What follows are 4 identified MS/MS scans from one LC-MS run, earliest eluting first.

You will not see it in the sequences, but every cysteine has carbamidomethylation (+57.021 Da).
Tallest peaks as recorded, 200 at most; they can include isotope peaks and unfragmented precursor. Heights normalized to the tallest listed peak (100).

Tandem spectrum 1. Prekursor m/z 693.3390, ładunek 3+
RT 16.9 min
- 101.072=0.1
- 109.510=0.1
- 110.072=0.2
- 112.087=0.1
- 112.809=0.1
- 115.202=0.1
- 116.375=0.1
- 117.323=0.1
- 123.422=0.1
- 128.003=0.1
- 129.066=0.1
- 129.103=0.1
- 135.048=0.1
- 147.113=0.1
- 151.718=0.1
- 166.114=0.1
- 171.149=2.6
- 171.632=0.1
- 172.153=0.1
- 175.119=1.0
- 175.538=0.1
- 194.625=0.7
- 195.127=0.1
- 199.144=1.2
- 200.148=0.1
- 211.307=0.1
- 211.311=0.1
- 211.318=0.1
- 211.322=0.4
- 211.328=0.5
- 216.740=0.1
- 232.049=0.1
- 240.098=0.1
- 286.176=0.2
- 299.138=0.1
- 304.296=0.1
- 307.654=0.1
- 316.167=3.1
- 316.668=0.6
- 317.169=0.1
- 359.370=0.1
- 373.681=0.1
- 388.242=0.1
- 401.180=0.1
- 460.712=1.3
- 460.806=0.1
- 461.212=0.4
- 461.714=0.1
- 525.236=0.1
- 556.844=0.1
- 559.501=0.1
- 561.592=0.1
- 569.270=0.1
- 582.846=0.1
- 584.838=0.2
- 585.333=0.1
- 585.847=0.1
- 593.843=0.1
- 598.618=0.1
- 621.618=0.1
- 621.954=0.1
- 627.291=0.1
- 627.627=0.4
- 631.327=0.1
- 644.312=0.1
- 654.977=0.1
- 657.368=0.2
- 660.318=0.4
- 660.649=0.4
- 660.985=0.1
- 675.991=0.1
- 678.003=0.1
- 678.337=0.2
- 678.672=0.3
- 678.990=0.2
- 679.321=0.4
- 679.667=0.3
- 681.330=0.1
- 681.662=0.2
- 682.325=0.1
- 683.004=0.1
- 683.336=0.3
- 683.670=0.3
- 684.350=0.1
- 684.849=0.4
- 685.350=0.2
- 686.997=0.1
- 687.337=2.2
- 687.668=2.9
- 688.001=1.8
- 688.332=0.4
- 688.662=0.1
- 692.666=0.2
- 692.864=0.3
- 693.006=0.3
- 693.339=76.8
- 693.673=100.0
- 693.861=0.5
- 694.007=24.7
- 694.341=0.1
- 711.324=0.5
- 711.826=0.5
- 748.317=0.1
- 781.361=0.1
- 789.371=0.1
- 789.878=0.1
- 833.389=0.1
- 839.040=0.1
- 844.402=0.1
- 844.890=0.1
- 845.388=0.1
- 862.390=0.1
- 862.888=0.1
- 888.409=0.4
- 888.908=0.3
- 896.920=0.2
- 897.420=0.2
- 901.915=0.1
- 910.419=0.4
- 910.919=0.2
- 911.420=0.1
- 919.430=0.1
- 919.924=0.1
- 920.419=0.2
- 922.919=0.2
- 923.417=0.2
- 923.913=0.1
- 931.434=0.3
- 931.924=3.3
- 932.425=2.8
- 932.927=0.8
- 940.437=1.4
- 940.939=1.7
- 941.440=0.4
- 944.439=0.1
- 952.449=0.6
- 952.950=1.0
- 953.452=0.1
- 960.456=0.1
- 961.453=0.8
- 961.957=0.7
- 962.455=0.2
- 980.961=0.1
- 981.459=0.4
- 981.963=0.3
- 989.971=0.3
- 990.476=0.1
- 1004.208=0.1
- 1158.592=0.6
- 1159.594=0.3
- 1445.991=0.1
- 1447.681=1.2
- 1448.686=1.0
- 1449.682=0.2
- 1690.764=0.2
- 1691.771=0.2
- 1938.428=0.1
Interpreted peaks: 175.119 -> y1; 166.114 -> y2²⁺; 388.242 -> y3; 194.625 -> y3²⁺; 631.327 -> y5; 316.167 -> y5²⁺; 373.681 -> y6²⁺; 833.389 -> y7; 920.419 -> y8; 460.712 -> y8²⁺; 525.236 -> y9²⁺; 711.324 -> y12²⁺; 789.371 -> y13²⁺; 896.920 -> y15²⁺; 940.437 -> y16²⁺; 627.291 -> y16³⁺; 989.971 -> y17²⁺; 660.318 -> y17³⁺; 199.144 -> b2; 286.176 -> b3; 657.368 -> b6; 1158.592 -> b10; 1447.681 -> b13; 781.361 -> b14²⁺; 1690.764 -> b15; 952.449 -> b17²⁺; 307.654 -> y5-NH3²⁺; 844.402 -> y14-H2O²⁺; 844.890 -> y14-NH3²⁺; 888.409 -> y15-NH3²⁺; 931.434 -> y16-H2O²⁺; 931.924 -> y16-NH3²⁺; 980.961 -> y17-H2O²⁺; 981.459 -> y17-NH3²⁺; 171.149 -> a2; 687.337 -> precursor-H2O³⁺; 693.339 -> precursor³⁺; 101.072 -> imm. Q; 112.087 -> imm. R-NH3; 172.153 -> a2 13C; 195.127 -> y3²⁺ 13C; 200.148 -> b2 13C; 316.668 -> y5²⁺ 13C; 317.169 -> y5²⁺ 13C2; 461.212 -> y8²⁺ 13C; 461.714 -> y8²⁺ 13C2; 660.649 -> y17³⁺ 13C; 660.985 -> y17³⁺ 13C2; 687.668 -> precursor-H2O³⁺ 13C; 688.001 -> precursor-H2O³⁺ 13C2; 688.332 -> precursor-H2O³⁺ 13C3; 693.673 -> precursor³⁺ 13C; 694.007 -> precursor³⁺ 13C2; 694.341 -> precursor³⁺ 13C3; 711.826 -> y12²⁺ 13C; 789.878 -> y13²⁺ 13C; 845.388 -> y14-NH3²⁺ 13C; 888.908 -> y15-NH3²⁺ 13C; 897.420 -> y15²⁺ 13C; 932.425 -> y16-NH3²⁺ 13C; 932.927 -> y16-NH3²⁺ 13C2; 940.939 -> y16²⁺ 13C; 941.440 -> y16²⁺ 13C2; 952.950 -> b17²⁺ 13C; 953.452 -> b17²⁺ 13C2; 981.963 -> y17-NH3²⁺ 13C; 990.476 -> y17²⁺ 13C; 1159.594 -> b10 13C; 1448.686 -> b13 13C; 1449.682 -> b13 13C2; 1691.771 -> b15 13C
Best candidate: VVSSQRPFQESSDNEGRR
ID confidence: almost certain

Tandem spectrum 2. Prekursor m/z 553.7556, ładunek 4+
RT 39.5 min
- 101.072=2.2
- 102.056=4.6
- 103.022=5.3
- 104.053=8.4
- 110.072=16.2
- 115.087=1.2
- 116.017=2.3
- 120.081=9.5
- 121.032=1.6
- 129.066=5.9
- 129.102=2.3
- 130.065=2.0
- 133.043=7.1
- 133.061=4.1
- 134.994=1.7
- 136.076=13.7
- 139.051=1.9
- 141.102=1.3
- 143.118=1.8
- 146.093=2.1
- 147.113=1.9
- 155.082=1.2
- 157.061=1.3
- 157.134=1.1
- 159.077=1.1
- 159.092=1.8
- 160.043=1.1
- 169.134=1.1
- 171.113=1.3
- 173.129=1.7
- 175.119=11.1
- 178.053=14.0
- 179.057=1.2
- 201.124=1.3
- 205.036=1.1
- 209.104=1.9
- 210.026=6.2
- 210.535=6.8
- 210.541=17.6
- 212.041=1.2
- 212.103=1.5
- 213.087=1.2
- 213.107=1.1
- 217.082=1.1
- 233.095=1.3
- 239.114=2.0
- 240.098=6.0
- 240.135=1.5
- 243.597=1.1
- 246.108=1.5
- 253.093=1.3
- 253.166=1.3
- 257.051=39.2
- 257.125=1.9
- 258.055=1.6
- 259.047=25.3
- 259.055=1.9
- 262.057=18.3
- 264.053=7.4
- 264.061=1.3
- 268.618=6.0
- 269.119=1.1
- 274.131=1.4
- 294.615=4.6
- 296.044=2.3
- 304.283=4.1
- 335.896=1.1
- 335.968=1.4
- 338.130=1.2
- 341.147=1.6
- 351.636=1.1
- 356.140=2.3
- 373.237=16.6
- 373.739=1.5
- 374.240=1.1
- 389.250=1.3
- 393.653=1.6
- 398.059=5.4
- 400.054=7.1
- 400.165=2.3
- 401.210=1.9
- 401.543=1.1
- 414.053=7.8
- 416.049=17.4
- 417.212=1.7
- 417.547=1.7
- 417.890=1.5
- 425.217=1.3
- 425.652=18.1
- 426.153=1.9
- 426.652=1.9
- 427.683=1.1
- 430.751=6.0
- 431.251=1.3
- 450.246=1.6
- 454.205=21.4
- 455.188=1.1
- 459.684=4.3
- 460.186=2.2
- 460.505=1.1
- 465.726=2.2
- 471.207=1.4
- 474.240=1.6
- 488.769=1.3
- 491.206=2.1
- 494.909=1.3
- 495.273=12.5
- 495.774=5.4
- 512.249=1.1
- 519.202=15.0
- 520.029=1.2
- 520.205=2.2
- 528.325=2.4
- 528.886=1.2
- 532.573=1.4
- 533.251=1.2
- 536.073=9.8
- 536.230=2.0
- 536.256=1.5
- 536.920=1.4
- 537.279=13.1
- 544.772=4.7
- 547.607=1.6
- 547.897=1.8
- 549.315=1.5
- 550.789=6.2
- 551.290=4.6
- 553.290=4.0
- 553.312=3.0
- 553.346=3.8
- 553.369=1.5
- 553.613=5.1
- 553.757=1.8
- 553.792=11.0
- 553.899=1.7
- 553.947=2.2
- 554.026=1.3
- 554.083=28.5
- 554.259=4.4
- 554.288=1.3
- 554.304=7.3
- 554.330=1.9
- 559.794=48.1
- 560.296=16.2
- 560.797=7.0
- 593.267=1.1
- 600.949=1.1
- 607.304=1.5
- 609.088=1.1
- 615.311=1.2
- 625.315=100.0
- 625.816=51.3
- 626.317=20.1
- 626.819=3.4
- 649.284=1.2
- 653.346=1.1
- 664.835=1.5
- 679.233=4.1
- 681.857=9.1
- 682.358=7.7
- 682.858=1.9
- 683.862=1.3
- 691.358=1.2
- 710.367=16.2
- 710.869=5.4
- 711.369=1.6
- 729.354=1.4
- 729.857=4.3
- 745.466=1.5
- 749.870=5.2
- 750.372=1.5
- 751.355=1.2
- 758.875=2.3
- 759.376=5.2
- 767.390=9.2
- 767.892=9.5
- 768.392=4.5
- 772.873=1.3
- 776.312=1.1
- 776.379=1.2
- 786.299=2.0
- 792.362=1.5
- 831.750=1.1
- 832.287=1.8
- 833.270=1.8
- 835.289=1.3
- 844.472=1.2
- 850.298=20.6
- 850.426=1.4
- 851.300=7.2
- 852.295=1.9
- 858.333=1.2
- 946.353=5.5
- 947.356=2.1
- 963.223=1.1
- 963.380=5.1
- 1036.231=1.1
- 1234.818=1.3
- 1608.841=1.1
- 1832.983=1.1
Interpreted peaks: 175.119 -> y1; 745.466 -> y6; 373.237 -> y6²⁺; 430.751 -> y7²⁺; 495.273 -> y8²⁺; 559.794 -> y9²⁺; 625.315 -> y10²⁺; 417.212 -> y10³⁺; 681.857 -> y11²⁺; 710.367 -> y12²⁺; 767.390 -> y13²⁺; 209.104 -> b2; 356.140 -> b3; 519.202 -> b4; 679.233 -> b5; 850.298 -> b7; 425.652 -> b7²⁺; 963.380 -> b8; 528.325 -> y4-NH3; 550.789 -> y9-H2O²⁺; 758.875 -> y13-NH3²⁺; 338.130 -> b3-H2O; 786.299 -> b7-CH4SO; 832.287 -> b7-H2O; 833.270 -> b7-NH3; 946.353 -> b8-NH3; 491.206 -> a4; 553.757 -> precursor⁴⁺; 143.118 -> GL-CO internal; 171.113 -> GL internal; 173.129 -> TV-CO internal; 201.124 -> TV internal; 217.082 -> DT internal; 102.056 -> imm. E; 104.053 -> imm. M; 110.072 -> imm. H; 133.043 -> imm. C(cam); 136.076 -> imm. Y; 373.739 -> y6²⁺ 13C; 374.240 -> y6²⁺ 13C2; 417.547 -> y10³⁺ 13C; 426.153 -> b7²⁺ 13C; 426.652 -> b7²⁺ 13C2; 431.251 -> y7²⁺ 13C; 495.774 -> y8²⁺ 13C; 520.205 -> b4 13C; 551.290 -> y9-H2O²⁺ 13C; 560.296 -> y9²⁺ 13C; 560.797 -> y9²⁺ 13C2; 625.816 -> y10²⁺ 13C; 626.317 -> y10²⁺ 13C2; 626.819 -> y10²⁺ 13C3; 682.358 -> y11²⁺ 13C; 682.858 -> y11²⁺ 13C2; 710.869 -> y12²⁺ 13C; 711.369 -> y12²⁺ 13C2; 767.892 -> y13²⁺ 13C; 768.392 -> y13²⁺ 13C2; 851.300 -> b7 13C; 947.356 -> b8-NH3 13C
Best candidate: HAM(+15.99)YCNGLMEEDTVLTRR
ID confidence: almost certain

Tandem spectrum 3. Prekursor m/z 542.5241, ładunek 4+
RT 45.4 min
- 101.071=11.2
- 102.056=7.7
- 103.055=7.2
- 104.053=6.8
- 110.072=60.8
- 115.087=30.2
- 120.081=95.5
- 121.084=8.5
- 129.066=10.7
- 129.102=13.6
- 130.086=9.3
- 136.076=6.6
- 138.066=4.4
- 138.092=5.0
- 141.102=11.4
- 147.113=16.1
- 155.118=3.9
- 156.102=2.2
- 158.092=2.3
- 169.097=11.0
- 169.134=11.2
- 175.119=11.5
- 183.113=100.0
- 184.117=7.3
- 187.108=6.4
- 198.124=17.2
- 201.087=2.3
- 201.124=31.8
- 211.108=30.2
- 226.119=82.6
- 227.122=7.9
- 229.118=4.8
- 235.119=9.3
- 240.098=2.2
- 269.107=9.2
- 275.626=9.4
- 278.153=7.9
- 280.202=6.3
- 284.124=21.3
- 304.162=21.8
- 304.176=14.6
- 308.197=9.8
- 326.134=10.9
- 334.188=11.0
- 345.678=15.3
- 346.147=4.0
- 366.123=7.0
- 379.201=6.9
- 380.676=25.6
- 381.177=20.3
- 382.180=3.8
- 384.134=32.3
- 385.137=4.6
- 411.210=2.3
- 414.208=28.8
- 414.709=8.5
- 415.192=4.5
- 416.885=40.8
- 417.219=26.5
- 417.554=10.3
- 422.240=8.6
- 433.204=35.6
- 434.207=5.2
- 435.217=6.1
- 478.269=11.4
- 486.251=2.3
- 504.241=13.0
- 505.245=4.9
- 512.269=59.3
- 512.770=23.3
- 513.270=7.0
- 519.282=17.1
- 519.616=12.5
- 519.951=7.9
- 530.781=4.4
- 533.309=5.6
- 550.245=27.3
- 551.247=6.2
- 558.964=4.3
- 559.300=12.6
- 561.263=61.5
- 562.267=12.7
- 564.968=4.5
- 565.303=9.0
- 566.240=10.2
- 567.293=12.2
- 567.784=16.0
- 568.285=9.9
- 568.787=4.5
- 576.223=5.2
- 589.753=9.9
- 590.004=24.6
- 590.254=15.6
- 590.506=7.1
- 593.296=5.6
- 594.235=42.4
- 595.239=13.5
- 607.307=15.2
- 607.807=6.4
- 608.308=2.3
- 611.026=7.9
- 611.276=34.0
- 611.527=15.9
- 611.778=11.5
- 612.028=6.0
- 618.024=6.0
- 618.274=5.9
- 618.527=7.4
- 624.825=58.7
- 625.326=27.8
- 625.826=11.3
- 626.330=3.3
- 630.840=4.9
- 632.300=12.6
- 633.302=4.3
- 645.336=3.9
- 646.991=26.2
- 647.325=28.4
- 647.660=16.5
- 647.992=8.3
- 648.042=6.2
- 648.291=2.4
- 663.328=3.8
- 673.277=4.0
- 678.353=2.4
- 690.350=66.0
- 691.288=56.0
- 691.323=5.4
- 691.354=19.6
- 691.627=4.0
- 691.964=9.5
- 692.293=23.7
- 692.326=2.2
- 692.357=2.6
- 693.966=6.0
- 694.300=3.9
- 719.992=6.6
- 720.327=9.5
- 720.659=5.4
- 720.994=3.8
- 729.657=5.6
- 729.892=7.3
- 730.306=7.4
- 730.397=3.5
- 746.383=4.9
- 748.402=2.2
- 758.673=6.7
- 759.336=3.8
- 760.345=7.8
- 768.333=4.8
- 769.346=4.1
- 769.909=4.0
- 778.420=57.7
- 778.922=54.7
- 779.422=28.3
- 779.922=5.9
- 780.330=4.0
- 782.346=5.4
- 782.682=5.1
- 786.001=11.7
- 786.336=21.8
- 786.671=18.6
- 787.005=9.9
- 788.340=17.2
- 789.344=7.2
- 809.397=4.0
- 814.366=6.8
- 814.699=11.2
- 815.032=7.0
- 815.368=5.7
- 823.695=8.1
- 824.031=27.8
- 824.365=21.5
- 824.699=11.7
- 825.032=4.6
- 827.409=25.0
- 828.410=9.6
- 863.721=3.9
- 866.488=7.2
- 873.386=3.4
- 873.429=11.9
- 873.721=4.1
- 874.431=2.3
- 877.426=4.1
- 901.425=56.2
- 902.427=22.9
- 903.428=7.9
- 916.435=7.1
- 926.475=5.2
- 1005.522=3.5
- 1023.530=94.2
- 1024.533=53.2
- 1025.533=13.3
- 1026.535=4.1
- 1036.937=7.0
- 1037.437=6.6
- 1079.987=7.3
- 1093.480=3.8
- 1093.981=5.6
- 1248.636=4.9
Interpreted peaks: 147.113 -> y1; 278.153 -> y2; 379.201 -> y3; 478.269 -> y4; 593.296 -> y5; 690.350 -> y6; 345.678 -> y6²⁺; 827.409 -> y7; 414.208 -> y7²⁺; 926.475 -> y8; 1023.530 -> y9; 512.269 -> y9²⁺; 1248.636 -> y11; 624.825 -> y11²⁺; 416.885 -> y11³⁺; 729.892 -> y13²⁺; 778.420 -> y14²⁺; 519.282 -> y14³⁺; 564.968 -> y15³⁺; 646.991 -> y17³⁺; 229.118 -> b2; 129.102 -> y1-H2O; 130.086 -> y1-NH3; 809.397 -> y7-H2O; 1005.522 -> y9-H2O; 567.293 -> y10-H2O²⁺; 567.784 -> y10-NH3²⁺; 769.909 -> y14-NH3²⁺; 211.108 -> b2-H2O; 326.134 -> b3-H2O; 594.235 -> b5-H2O; 691.288 -> b6-H2O; 346.147 -> b6-H2O²⁺; 788.340 -> b7-H2O; 901.425 -> b8-H2O; 102.056 -> a1; 201.124 -> a2; 198.124 -> PQ-CO internal; 226.119 -> PQ internal; 235.119 -> HP internal; 269.107 -> MH internal; 308.197 -> PPL internal; 334.188 -> PVH internal; 384.134 -> DMH internal; 422.240 -> PQPV internal; 533.309 -> PPLPQ internal; 559.300 -> PQPVH internal; 645.336 -> PVHPDV internal; 101.071 -> imm. Q; 104.053 -> imm. M; 110.072 -> imm. H; 227.122 -> PQ internal 13C; 385.137 -> DMH internal 13C; 414.709 -> y7²⁺ 13C; 417.219 -> y11³⁺ 13C; 417.554 -> y11³⁺ 13C2; 512.770 -> y9²⁺ 13C; 513.270 -> y9²⁺ 13C2; 519.616 -> y14³⁺ 13C; 519.951 -> y14³⁺ 13C2; 565.303 -> y15³⁺ 13C; 568.285 -> y10-NH3²⁺ 13C; 568.787 -> y10-NH3²⁺ 13C2; 595.239 -> b5-H2O 13C; 625.326 -> y11²⁺ 13C; 625.826 -> y11²⁺ 13C2; 626.330 -> y11²⁺ 13C3; 647.325 -> y17³⁺ 13C; 647.660 -> y17³⁺ 13C2; 647.992 -> y17³⁺ 13C3; 691.354 -> y6 13C; 730.397 -> y13²⁺ 13C; 778.922 -> y14²⁺ 13C; 779.422 -> y14²⁺ 13C2; 779.922 -> y14²⁺ 13C3; 789.344 -> b7-H2O 13C; 828.410 -> y7 13C; 902.427 -> b8-H2O 13C; 903.428 -> b8-H2O 13C2; 1024.533 -> y9 13C; 1025.533 -> y9 13C2; 1026.535 -> y9 13C3
Best candidate: EVDMHPPLPQPVHPDVTMK
ID confidence: almost certain

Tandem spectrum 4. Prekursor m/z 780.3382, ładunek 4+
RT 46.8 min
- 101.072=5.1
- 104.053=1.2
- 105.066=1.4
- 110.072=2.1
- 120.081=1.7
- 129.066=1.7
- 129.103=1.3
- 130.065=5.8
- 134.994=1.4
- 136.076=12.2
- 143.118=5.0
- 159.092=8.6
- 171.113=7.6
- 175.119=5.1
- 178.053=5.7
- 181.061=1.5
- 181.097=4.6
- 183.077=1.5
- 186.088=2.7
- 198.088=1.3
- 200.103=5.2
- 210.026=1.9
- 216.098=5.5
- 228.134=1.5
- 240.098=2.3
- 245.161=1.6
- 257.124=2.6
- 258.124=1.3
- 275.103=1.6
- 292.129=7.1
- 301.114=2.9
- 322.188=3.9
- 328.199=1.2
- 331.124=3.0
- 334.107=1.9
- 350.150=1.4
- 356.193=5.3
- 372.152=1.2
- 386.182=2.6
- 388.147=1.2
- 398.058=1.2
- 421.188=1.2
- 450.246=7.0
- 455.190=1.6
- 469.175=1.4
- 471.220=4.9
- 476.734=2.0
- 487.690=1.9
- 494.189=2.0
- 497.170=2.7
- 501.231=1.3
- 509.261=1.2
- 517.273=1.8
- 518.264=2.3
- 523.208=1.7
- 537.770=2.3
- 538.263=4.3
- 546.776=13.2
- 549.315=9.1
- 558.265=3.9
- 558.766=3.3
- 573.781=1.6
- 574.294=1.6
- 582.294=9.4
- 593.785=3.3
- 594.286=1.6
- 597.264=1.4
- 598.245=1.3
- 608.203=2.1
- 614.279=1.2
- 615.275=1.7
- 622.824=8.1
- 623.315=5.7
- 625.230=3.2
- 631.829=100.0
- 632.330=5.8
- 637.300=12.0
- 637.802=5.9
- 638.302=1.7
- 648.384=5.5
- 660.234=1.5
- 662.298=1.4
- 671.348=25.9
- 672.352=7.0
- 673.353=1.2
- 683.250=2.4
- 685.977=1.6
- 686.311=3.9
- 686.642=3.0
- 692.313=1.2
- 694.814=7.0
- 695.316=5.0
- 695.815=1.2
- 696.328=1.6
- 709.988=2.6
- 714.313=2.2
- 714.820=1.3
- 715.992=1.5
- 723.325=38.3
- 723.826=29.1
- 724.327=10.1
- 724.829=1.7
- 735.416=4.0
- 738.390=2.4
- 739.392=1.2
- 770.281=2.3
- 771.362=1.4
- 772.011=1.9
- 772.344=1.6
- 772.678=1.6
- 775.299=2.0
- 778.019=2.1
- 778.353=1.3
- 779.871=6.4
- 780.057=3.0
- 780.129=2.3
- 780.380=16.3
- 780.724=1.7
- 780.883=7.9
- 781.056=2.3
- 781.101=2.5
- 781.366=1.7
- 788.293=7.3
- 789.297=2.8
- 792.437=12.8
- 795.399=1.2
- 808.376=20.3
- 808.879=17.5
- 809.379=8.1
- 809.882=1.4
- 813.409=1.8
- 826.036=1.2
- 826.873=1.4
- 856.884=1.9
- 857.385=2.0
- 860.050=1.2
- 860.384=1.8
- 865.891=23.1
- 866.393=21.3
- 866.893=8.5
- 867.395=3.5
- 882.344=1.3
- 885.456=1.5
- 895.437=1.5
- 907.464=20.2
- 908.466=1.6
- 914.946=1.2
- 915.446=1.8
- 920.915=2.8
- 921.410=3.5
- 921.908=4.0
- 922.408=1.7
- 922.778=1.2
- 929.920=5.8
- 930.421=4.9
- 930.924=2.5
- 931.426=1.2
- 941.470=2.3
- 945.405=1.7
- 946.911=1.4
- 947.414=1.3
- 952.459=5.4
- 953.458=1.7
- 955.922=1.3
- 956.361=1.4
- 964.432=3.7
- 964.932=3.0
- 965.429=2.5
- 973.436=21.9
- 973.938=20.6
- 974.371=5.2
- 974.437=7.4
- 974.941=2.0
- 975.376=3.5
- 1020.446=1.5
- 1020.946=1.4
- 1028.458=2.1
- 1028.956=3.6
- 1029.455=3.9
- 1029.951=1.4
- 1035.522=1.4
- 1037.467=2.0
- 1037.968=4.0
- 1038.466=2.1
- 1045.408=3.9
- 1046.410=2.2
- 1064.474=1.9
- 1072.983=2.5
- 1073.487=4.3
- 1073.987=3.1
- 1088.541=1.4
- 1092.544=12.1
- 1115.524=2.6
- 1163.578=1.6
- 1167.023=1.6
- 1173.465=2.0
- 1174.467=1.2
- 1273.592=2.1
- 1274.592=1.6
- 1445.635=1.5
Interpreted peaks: 175.119 -> y1; 517.273 -> y5; 574.294 -> y6; 671.348 -> y7; 895.437 -> y9; 952.459 -> y10; 476.734 -> y10²⁺; 1115.524 -> y11; 558.265 -> y11²⁺; 593.785 -> y12²⁺; 1273.592 -> y13; 637.300 -> y13²⁺; 694.814 -> y14²⁺; 1445.635 -> y15; 723.325 -> y15²⁺; 808.376 -> y17²⁺; 865.891 -> y18²⁺; 929.920 -> y19²⁺; 973.436 -> y20²⁺; 1037.467 -> y21²⁺; 1072.983 -> y22²⁺; 292.129 -> b2; 494.189 -> b4; 625.230 -> b5; 788.293 -> b6; 974.371 -> b7; 1045.408 -> b8; 1173.465 -> b9; 714.313 -> y15-H2O²⁺; 856.884 -> y18-H2O²⁺; 920.915 -> y19-H2O²⁺; 964.432 -> y20-H2O²⁺; 1028.458 -> y21-H2O²⁺; 1028.956 -> y21-NH3²⁺; 1064.474 -> y22-NH3²⁺; 275.103 -> b2-NH3; 608.203 -> b5-NH3; 770.281 -> b6-H2O; 956.361 -> b7-H2O; 143.118 -> GL-CO internal; 171.113 -> GL internal; 198.088 -> QS-H2O internal; 200.103 -> AQ internal; 216.098 -> QS internal; 228.134 -> GLG internal; 258.124 -> WA internal; 301.114 -> QDG internal; 331.124 -> QSD internal; 334.107 -> SDM internal; 350.150 -> YW internal; 386.182 -> WAQ internal; 388.147 -> SQDG internal; 421.188 -> YWA internal; 497.170 -> SDMY internal; 101.072 -> imm. Q; 104.053 -> imm. M; 110.072 -> imm. H; 136.076 -> imm. Y; 159.092 -> imm. W; 558.766 -> y11²⁺ 13C; 594.286 -> y12²⁺ 13C; 637.802 -> y13²⁺ 13C; 638.302 -> y13²⁺ 13C2; 672.352 -> y7 13C; 673.353 -> y7 13C2; 695.316 -> y14²⁺ 13C; 695.815 -> y14²⁺ 13C2; 714.820 -> y15-H2O²⁺ 13C; 723.826 -> y15²⁺ 13C; 724.327 -> y15²⁺ 13C2; 724.829 -> y15²⁺ 13C3; 789.297 -> b6 13C; 808.879 -> y17²⁺ 13C; 809.379 -> y17²⁺ 13C2; 809.882 -> y17²⁺ 13C3; 857.385 -> y18-H2O²⁺ 13C; 866.393 -> y18²⁺ 13C; 866.893 -> y18²⁺ 13C2; 867.395 -> y18²⁺ 13C3; 921.410 -> y19-H2O²⁺ 13C; 921.908 -> y19-H2O²⁺ 13C2; 922.408 -> y19-H2O²⁺ 13C3; 930.421 -> y19²⁺ 13C; 930.924 -> y19²⁺ 13C2; 931.426 -> y19²⁺ 13C3; 953.458 -> y10 13C; 964.932 -> y20-H2O²⁺ 13C; 965.429 -> y20-H2O²⁺ 13C2; 973.938 -> y20²⁺ 13C; 974.437 -> y20²⁺ 13C2; 974.941 -> y20²⁺ 13C3; 975.376 -> b7 13C; 1029.455 -> y21-NH3²⁺ 13C; 1029.951 -> y21-NH3²⁺ 13C2; 1037.968 -> y21²⁺ 13C; 1038.466 -> y21²⁺ 13C2; 1046.410 -> b8 13C; 1073.487 -> y22²⁺ 13C; 1073.987 -> y22²⁺ 13C2; 1174.467 -> b9 13C; 1274.592 -> y13 13C
Best candidate: YQSDMYWAQSQDGLGDSAYGSHPGPASSR
ID confidence: almost certain

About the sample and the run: Origin (species): Homo sapiens. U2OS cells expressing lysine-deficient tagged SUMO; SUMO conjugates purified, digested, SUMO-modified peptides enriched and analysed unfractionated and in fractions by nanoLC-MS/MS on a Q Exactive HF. Conditions of this sample: strain: U2OS; material: cells; method: Q Exactive HF; fraction: F3. Proteins were subjected to digestion with trypsin. Fragmentation = HCD.